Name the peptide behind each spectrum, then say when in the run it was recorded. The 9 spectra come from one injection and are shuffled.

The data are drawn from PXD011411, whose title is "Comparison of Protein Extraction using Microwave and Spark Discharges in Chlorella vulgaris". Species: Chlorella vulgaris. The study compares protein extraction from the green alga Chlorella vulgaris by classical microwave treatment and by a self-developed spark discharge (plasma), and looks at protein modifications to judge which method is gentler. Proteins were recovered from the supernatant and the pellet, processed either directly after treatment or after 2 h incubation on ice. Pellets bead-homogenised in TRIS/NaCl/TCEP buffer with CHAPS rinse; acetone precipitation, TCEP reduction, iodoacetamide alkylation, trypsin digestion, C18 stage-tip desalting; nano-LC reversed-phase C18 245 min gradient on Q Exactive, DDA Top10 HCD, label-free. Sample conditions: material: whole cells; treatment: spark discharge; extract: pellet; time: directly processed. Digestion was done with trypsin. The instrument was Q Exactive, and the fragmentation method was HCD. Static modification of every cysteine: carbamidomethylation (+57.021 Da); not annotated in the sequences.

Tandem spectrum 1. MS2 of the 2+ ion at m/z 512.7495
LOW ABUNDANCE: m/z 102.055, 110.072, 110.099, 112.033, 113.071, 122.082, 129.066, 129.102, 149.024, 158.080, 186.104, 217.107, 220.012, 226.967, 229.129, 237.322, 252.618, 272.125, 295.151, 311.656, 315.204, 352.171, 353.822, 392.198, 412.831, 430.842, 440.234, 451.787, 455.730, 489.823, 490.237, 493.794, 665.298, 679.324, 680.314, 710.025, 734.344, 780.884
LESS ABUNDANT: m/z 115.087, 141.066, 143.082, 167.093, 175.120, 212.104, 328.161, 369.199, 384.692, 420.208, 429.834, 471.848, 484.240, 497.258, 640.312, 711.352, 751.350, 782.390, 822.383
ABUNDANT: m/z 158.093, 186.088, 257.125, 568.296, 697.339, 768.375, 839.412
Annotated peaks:
mz,ion
175.120,y1 +R
568.296,y5
697.339,y6 +E
768.375,y7 +A
384.692,y7^2
484.240,y9^2 +AQ
129.066,b2 +GA
257.125,b3 +Q
328.161,b4 +A
158.093,y1-NH3
679.324,y6-H2O
680.314,y6-NH3
751.350,y7-NH3
229.129,a3
102.055,E immonium
110.072,H immonium
Sequences that fit:
1) GAQAEGHQAR, 98%
RT: 6.0 min

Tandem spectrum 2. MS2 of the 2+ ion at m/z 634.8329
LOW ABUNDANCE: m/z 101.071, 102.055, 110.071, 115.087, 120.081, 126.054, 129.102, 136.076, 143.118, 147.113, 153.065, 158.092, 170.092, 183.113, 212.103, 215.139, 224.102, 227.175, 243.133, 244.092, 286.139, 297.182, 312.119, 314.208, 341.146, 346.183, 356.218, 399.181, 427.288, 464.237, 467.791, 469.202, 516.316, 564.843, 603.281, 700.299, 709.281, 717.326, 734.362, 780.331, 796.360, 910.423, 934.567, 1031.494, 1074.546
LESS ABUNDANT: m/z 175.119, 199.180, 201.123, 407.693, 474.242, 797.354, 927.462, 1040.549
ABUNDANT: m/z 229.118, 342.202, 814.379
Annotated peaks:
mz,ion
175.119,y1 +R
346.183,y3 +GN
474.242,y4 +Q
603.281,y5 +E
717.326,y6 +N
814.379,y7 +P
407.693,y7^2
927.462,y8 +I
464.237,y8^2
1040.549,y9 +I
229.118,b2 +VE
342.202,b3 +I
158.092,y1-NH3
700.299,y6-NH3
797.354,y7-NH3
399.181,y7-NH3^2
201.123,a2
314.208,a3
199.180,int. II-CO
212.103,int. PN
215.139,int. EI-CO
227.175,int. II
243.133,int. EI
244.092,int. NE
341.146,int. PNE
356.218,int. EII
469.202,int. PNEQ
101.071,Q immonium
102.055,E immonium
Sequences that fit:
1) VEIIPNEQGNR, 99%
RT: 50.1 min

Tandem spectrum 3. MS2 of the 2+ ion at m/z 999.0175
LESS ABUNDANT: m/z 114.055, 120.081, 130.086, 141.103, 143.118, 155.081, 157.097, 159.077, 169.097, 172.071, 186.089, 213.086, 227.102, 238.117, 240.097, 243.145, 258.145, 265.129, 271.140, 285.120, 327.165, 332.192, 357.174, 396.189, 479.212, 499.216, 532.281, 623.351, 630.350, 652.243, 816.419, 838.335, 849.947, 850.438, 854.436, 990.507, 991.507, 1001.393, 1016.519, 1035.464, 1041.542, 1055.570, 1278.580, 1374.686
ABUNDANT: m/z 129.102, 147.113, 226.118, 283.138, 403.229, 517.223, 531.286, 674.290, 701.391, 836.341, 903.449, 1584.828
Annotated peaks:
mz,ion
147.113,y1 +K
332.192,y3 +GQ
403.229,y4 +A
531.286,y6 +GA
630.350,y7 +V
701.391,y8 +A
816.419,y9 +D
903.449,y10 +S
1016.519,y11 +I
1374.686,y14 +TEQ
1584.828,y16 +PI
114.055,b1 +[Acetyl]-A
285.120,b3 +GN
623.351,b6 +KPI
129.102,y1-H2O
130.086,y1-NH3
258.145,y2-NH3
396.189,b4-NH3
990.507,prec-NH3^2
Sequences that fit:
1) [Acetyl]-AGNKPITEQISDAVGAAGQK, 99%
RT: 83.9 min

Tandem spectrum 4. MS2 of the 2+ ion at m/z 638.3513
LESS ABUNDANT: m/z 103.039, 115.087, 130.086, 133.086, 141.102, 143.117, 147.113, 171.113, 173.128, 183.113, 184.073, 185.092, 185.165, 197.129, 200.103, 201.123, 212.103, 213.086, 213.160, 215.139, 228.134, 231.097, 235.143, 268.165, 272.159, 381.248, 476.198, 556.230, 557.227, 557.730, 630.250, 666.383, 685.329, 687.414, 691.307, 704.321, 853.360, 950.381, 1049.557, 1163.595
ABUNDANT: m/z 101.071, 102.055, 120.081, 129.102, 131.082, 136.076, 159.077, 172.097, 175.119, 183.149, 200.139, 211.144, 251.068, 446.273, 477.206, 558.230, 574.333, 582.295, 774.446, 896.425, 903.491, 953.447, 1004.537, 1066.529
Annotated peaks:
mz,ion
175.119,y1 +R
446.273,y4 +GLT
574.333,y5 +Q
687.414,y6 +L
774.446,y7 +S
903.491,y8 +E
1004.537,y9 +T
159.077,b2 +SA
272.159,b3 +L
131.082,a2
101.071,Q immonium
102.055,E immonium
Sequences that fit:
1) SALTESLQGLTR, 99%
Another precursor seems to contribute: LPIGPNYFAER/2 at m/z 638.84, with b2 211.144, b4 381.248, y5 685.329, y7 896.425, y8 953.447, y9 1066.529
RT: 87.3 min

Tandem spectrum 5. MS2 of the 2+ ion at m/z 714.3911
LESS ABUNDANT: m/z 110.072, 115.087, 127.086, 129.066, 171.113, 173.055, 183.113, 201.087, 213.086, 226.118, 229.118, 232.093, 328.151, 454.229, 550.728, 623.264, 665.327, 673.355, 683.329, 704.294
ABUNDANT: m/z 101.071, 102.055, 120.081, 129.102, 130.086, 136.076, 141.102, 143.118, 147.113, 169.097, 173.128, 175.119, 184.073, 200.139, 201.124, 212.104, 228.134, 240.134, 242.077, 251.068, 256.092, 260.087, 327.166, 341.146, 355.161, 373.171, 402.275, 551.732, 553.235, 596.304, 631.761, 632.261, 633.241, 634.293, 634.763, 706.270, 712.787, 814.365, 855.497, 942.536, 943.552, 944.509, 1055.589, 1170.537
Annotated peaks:
mz,ion
147.113,y1 +K
402.275,y4 +AAI
855.497,y8
942.536,y9 +S
1055.589,y10 +L
173.055,b2 +DG
260.087,b3 +S
373.171,b4 +L
129.102,y1-H2O
130.086,y1-NH3
242.077,b3-H2O
355.161,b4-H2O
232.093,a3
341.146,int. PQD
454.229,int. PQDI
596.304,int. PQDIAA
101.071,Q immonium
Sequences that fit:
1) DGSLLSPQDIAAIK, 99%
RT: 105.7 min

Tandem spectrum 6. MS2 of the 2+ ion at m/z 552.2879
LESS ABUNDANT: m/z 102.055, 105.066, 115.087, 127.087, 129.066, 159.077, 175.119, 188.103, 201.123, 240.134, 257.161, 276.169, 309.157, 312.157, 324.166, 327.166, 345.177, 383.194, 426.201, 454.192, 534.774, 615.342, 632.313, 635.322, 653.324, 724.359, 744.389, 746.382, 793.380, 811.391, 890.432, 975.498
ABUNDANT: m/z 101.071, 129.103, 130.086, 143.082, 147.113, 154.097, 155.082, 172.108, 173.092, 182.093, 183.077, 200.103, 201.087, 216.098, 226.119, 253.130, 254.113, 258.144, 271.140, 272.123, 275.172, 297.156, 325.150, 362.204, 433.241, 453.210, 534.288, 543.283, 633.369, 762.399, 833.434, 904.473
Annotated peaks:
mz,ion
147.113,y1 +K
275.172,y2 +Q
362.204,y3 +S
433.241,y4 +A
534.288,y5 +T
762.399,y7 +EV
833.434,y8 +A
904.473,y9 +A
200.103,b2 +QA
271.140,b3 +A
129.103,y1-H2O
130.086,y1-NH3
257.161,y2-H2O
258.144,y2-NH3
345.177,y3-NH3
615.342,y6-H2O
744.389,y7-H2O
182.093,b2-H2O
183.077,b2-NH3
253.130,b3-H2O
254.113,b3-NH3
324.166,b4-H2O
325.150,b4-NH3
453.210,b5-H2O
454.192,b5-NH3
653.324,b7-H2O
724.359,b8-H2O
811.391,b9-H2O
101.071,a1
172.108,a2
543.283,prec-H2O^2
115.087,int. AA-CO
143.082,int. AA
155.082,int. TA-H2O
159.077,int. AS
173.092,int. TA
188.103,int. SQ-CO
201.087,int. AE
201.123,int. VT
216.098,int. SQ
272.123,int. AAE
102.055,E immonium
Sequences that fit:
1) QAAAEVTASQK, 99%
RT: 11.5 min

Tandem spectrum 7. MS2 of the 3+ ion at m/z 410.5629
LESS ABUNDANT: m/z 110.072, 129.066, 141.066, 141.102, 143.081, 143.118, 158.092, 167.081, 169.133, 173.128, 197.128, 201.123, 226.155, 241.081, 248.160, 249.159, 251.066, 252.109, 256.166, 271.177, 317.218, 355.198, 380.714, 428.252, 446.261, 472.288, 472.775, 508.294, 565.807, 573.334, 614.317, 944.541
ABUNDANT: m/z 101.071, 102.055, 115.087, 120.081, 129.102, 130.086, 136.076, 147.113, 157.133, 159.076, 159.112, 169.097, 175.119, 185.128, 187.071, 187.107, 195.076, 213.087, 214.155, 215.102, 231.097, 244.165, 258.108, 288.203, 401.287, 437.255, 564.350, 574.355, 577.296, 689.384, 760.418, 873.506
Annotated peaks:
mz,ion
147.113,y1 +K
317.218,y3 +GL
159.112,y3^2
446.261,y4 +E
574.355,y5 +K
689.384,y6 +D
760.418,y7 +A
380.714,y7^2
873.506,y8 +L
437.255,y8^2
944.541,y9 +A
472.775,y9^2
508.294,y10^2 +A
565.807,y11^2 +D
215.102,b2 +VD
129.102,y1-H2O
130.086,y1-NH3
428.252,y4-H2O
187.107,a2
256.166,int. AAL
258.108,int. DAA
102.055,E immonium
Sequences that fit:
1) VDAALADKEGLK, 99%
RT: 44.9 min

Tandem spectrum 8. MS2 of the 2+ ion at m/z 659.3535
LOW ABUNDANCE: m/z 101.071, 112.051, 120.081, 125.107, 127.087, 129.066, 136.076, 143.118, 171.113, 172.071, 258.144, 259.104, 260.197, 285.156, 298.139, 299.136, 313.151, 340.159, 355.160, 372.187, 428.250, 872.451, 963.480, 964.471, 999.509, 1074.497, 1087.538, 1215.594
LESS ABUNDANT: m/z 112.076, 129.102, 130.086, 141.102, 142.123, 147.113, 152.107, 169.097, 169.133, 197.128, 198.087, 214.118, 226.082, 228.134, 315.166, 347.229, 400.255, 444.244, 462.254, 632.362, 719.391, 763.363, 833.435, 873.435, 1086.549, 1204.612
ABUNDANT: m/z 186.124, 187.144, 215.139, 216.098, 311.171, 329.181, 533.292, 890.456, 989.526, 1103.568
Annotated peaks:
mz,ion
147.113,y1 +K
260.197,y2 +I
347.229,y3 +S
462.254,y4 +D
533.292,y5 +A
632.362,y6 +V
719.391,y7 +S
833.435,y8 +N
890.456,y9 +G
989.526,y10 +V
1103.568,y11 +N
1204.612,y12 +T
215.139,b2 +LT
329.181,b3 +N
428.250,b4 +V
129.102,y1-H2O
130.086,y1-NH3
444.244,y4-H2O
872.451,y9-H2O
873.435,y9-NH3
1086.549,y11-NH3
197.128,b2-H2O
311.171,b3-H2O
187.144,a2
400.255,a4
143.118,int. VA-CO
171.113,int. VA
172.071,int. GN
186.124,int. NV-CO
198.087,int. TN-H2O
214.118,int. NV
216.098,int. TN
258.144,int. SVA
259.104,int. GNS
315.166,int. TNV
372.187,int. TNVG
Sequences that fit:
1) LTNVGNSVADSIK, 99%
RT: 56.4 min

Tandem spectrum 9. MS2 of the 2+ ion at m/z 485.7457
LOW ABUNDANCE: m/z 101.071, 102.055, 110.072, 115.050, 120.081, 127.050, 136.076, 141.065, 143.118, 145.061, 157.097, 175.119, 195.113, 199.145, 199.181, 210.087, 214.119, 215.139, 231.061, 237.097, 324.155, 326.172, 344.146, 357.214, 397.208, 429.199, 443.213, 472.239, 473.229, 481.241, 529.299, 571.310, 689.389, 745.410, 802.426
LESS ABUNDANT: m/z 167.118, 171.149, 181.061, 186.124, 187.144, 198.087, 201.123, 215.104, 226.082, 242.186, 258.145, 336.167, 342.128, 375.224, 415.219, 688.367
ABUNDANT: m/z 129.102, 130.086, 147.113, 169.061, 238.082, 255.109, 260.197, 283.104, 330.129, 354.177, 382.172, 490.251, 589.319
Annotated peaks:
mz,ion
147.113,y1 +K
260.197,y2 +I
375.224,y3 +D
490.251,y4 +D
589.319,y5 +V
745.410,y7 +GV
802.426,y8 +G
169.061,b2 +[Gln->pyro-Glu]-QG
226.082,b3 +G
283.104,b4 +G
382.172,b5 +V
481.241,b6 +V
129.102,y1-H2O
130.086,y1-NH3
242.186,y2-H2O
357.214,y3-H2O
472.239,y4-H2O
473.229,y4-NH3
571.310,y5-H2O
141.065,a2
198.087,a3
255.109,a4
354.177,a5
115.050,int. GG
157.097,int. GV
171.149,int. VV-CO
199.145,int. VV
214.119,int. GGV
215.104,int. VD
231.061,int. DD
330.129,int. VDD
344.146,int. DDI
429.199,int. VVDD
443.213,int. VDDI
101.071,Q immonium
Sequences that fit:
1) [Gln->pyro-Glu]-QGGGVVDDIK, 99%
RT: 61.3 min